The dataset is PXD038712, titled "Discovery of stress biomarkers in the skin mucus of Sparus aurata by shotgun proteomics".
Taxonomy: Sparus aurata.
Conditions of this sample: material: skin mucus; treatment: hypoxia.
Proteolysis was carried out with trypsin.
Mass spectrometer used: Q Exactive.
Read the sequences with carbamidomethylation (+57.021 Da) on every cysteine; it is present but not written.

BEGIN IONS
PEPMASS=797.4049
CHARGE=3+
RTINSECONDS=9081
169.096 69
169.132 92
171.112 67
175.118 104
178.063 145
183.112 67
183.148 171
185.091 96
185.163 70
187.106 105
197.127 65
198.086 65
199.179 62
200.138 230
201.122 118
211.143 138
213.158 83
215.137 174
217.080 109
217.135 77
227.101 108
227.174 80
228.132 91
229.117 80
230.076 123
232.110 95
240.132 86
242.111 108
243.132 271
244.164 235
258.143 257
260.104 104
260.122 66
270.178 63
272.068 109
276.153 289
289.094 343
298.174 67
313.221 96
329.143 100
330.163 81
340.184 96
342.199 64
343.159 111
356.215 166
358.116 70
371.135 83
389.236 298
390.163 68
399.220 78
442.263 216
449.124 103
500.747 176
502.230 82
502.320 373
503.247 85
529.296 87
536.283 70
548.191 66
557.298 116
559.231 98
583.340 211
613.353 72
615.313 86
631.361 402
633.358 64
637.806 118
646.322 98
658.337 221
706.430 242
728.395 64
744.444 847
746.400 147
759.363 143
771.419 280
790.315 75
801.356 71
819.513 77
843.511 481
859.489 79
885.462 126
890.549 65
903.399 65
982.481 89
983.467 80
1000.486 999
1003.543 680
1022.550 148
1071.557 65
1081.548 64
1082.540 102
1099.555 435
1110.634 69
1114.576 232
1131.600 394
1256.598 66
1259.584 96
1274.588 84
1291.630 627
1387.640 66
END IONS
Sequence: AKIESELNDVCQCVLELLEK (99%)
Molecular formula: C101H172N26O36S2 | Precursor mass error: +2.5 ppm | Explained intensity: 70% | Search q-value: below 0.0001 | Protein match: 14-3-3 domain-containing protein (ywhaz, A0A671TNW1) | Protein positions: 85-104 | Protein's organism: Sparus aurata | Precursor neutral mass: 2389.193 Da | Stretches of unproven order: A1-K2, E19-K20
Assigned peaks: y2 (276.153), y3 (389.236), y4 (502.320), y5 (631.361), y6 (744.444), y7 (843.511), y8 (1003.543), y9 (1131.600), y10 (1291.630), y10(2+) (646.322), b2 (200.138), b3 (313.221), b4 (442.263), b5 (529.296), b6 (658.337), b7 (771.419), b8 (885.462), b9 (1000.486), b9(2+) (500.747), b10 (1099.555), b11 (1259.584), b12 (1387.640), y2-H2O (258.143), y5-H2O (613.353), y9-NH3 (1114.576), y9-H2O(2+) (557.298), y10-NH3(2+) (637.806), b2-NH3 (183.112), b9-H2O (982.481), b9-NH3 (983.467), b10-H2O (1081.548), a10 (1071.557), internal VL-CO (185.163), internal LL-CO (199.179), internal VL (213.158), internal IE-CO (215.137), internal ES (217.080), internal LL (227.174), internal LN (228.132), internal ND (230.076), internal VC-CO (232.110), internal IE (243.132), internal VC (260.104), internal CQ (289.094), internal NDV (329.143), internal IES (330.163), internal VLE (342.199), internal LND (343.159), internal LEL (356.215), internal CQC (449.124), internal CVLE (502.230), internal VCQC (548.191)